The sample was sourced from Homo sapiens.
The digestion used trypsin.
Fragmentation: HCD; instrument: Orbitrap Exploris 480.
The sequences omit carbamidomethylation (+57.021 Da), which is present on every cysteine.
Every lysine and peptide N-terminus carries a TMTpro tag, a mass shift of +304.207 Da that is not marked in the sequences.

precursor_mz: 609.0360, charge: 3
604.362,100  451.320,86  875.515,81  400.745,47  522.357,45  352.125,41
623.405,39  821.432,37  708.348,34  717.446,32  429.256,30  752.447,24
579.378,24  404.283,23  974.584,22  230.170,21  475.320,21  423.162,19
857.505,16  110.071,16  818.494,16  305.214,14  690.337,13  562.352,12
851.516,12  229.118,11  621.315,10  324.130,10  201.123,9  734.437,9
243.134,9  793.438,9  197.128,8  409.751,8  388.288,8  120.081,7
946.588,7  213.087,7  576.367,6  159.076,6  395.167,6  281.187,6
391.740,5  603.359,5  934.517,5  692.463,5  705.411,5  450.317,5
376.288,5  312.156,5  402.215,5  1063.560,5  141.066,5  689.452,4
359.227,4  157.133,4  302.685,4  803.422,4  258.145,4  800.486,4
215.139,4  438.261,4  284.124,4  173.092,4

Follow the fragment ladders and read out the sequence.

With m/z 609.0360 and charge 3+, the precursor has a neutral mass of 1824.086 Da.

y ions read from the C-terminal end; the starting point is water plus a proton (19.018):
y1 451.320: +432.302 = K(+304.21)
y2 522.357: +71.037 = A
y3 623.405: +101.048 = T
y4 752.447: +129.042 = E
y5 851.516: +99.069 = V
From the last y ion up to MH+: 973.58 = an unread stretch

From the N-terminus, the b series, with one proton (1.007) as its origin:
b1 404.283: +403.276 = V with the terminal +304.21
b2 475.320: +71.037 = A
b3 604.362: +129.042 = E
b4 717.446: +113.084 = L/I
b5 818.494: +101.048 = T
b6 875.515: +57.021 = G
b7 974.584: +99.069 = V

With a calculated mass of 1824.085 Da, VAEITGVVETAK is the matched peptide. The masses do not tell L from I, so that choice is not read from the ladders.

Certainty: 0.99
Peak labels: y1 (451.320), y2 (522.357), y3 (623.405), y4 (752.447), y5 (851.516), b1 (404.283), b2 (475.320), b3 (604.362), b4 (717.446), b5 (818.494), b6 (875.515), b7 (974.584), y4-H2O (734.437), b5-H2O (800.486), b6-H2O (857.505), a1 (376.288), a3 (576.367), a4 (689.452), a7 (946.588), precursor-NH3+++ (603.359), internal TG-H2O (141.066), internal TG (159.076), internal TA (173.092), internal IT-H2O (197.128), internal VE-CO (201.123), internal IT (215.139), internal VE (229.118), internal EI (243.134), internal TGV (258.145), whole tag (305.214)